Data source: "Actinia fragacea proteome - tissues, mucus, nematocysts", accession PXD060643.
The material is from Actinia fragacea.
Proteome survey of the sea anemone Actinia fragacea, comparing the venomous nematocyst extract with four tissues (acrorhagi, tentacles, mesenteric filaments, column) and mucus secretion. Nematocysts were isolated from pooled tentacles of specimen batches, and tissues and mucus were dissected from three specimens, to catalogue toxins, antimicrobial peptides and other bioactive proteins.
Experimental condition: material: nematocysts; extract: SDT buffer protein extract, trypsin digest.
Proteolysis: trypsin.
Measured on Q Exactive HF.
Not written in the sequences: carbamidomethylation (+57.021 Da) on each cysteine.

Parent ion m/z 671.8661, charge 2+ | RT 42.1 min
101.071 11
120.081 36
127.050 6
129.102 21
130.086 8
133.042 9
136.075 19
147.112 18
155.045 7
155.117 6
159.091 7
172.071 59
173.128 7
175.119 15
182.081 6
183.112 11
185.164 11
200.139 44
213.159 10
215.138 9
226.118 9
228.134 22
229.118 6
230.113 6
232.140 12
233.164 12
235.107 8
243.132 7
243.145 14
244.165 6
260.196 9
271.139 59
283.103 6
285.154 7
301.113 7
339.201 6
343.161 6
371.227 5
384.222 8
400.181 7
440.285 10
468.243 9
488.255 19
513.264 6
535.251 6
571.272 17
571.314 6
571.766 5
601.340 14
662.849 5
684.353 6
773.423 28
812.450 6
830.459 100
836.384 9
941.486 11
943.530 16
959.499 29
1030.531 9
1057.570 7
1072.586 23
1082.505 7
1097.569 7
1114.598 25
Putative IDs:
1. GNVLEPSGTVEIK - very high
Modified residues: none; Elemental formula: C58H99N15O21; Monoisotopic mass: 1341.7140 Da; Backbone bonds with an ion: 6 of 12; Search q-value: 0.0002; Protein match: Acetyl-CoA carboxylase-like (LOC116308041, A0A6P8J2P2); Neutral mass: 1341.718 Da
Peak assignments: y1 at 147.11; y2 at 260.20; y8 at 830.46; y9 at 959.50; y10 at 1072.59; b2 at 172.07; b3 at 271.14; b4 at 384.22; b5 at 513.26; y1-18 at 129.10; y1-17 at 130.09; y3-18 at 371.23; y8-18 at 812.45; y9-18 at 941.49; b2-17 at 155.05; a3 at 243.15; prec-18(2+) at 662.85; internal-PSGT at 343.16; internal-PSGTVE at 571.27